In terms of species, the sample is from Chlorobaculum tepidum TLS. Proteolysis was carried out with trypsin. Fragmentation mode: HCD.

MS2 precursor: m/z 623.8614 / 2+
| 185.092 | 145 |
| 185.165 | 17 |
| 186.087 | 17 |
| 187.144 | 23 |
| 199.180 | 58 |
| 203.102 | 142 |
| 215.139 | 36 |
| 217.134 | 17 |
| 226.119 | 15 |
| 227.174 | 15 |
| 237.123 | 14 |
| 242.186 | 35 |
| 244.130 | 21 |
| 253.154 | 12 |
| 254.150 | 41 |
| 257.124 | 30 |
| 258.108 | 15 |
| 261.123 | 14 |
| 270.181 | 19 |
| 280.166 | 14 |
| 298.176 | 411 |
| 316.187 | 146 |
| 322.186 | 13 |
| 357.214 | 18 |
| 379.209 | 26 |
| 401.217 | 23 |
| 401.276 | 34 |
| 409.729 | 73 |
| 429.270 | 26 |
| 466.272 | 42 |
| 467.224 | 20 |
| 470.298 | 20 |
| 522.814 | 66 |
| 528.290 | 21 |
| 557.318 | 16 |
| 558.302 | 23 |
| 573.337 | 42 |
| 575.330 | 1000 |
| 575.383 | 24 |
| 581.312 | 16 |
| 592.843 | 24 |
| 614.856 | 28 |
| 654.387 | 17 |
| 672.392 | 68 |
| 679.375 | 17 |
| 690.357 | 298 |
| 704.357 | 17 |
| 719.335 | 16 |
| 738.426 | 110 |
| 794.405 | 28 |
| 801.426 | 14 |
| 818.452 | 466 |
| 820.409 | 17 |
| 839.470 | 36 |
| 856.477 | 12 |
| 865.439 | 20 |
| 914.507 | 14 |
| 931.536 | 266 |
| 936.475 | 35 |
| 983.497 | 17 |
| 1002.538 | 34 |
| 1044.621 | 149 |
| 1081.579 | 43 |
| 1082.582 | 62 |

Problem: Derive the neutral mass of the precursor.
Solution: In daltons, 1245.708, from (m/z − 1.00728) × 2.

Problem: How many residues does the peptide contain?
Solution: Number of residues: 11.

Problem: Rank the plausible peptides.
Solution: TTLIKDPVGFR
Reliability: 99%

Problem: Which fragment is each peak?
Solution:
- 322.186: y2
- 379.209: y3
- 575.330: y5
- 690.357: y6
- 818.452: y7
- 409.729: y7^2
- 931.536: y8
- 466.272: y8^2
- 1044.621: y9
- 522.814: y9^2
- 573.337: y10^2
- 203.102: b2
- 316.187: b3
- 429.270: b4
- 672.392: b6
- 558.302: y5-NH3
- 801.426: y7-NH3
- 401.217: y7-NH3^2
- 914.507: y8-NH3
- 185.092: b2-H2O
- 298.176: b3-H2O
- 270.181: b5-H2O^2
- 654.387: b6-H2O
- 528.290: b10-NH3^2
- 401.276: a4
- 614.856: precursor-H2O^2
- 187.144: TL-CO internal
- 199.180: LI-CO internal
- 215.139: TL internal
- 227.174: LI internal
- 242.186: IK internal
- 244.130: KD internal
- 254.150: PVG internal
- 357.214: IKD internal
- 470.298: LIKD internal

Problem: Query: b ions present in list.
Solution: b2, b3, b4 and b6.

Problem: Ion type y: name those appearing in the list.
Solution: y2, y3, y5, y6, y7, y8, y9 and y10.